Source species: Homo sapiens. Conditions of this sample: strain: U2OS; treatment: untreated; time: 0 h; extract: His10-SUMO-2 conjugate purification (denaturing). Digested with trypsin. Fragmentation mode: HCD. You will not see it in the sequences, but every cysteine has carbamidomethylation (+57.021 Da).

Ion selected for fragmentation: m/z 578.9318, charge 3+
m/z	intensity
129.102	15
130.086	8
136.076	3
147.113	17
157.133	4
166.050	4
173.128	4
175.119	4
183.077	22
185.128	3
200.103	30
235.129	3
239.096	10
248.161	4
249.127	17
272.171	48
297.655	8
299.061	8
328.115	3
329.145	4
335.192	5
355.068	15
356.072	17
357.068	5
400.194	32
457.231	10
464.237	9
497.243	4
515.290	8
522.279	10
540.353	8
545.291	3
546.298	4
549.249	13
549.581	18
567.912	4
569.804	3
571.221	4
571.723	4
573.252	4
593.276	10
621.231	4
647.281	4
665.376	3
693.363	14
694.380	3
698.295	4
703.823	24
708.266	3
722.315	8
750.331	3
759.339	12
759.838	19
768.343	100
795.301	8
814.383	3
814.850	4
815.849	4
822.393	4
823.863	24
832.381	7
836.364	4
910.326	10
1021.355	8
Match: AQELRDGENEEESTK
How sure: confident, 99%
Other candidates: none
PTMs: none; Molecular formula: C68H111N21O32; Calculated mass: 1733.7704 Da; Precursor error: +1.8 ppm; Matched intensity: 48%; Backbone bonds with an ion: 11 of 14; Source protein: Zinc finger and BTB domain-containing protein 43 (ZBTB43, O43298); Observed mass: 1733.774 Da; Order taken from the database: R5-E8
Peak assignments: y13++ = 768.343, b2+ = 200.103, y14-NH3++ = 823.863, y12++ = 703.823, b2-NH3+ = 183.077, y13-NH3++ = 759.838, y1+ = 147.113, y1-H2O+ = 129.102, y13-H2O++ = 759.339, y5+ = 593.276, y4+ = 464.237, y6+ = 722.315, y1-NH3+ = 130.086, y14++ = 832.381, y3+ = 335.192, y7+ = 836.364, b3+ = 329.145, y11++ = 647.281, precursor-NH3+++ = 573.252, y2+ = 248.161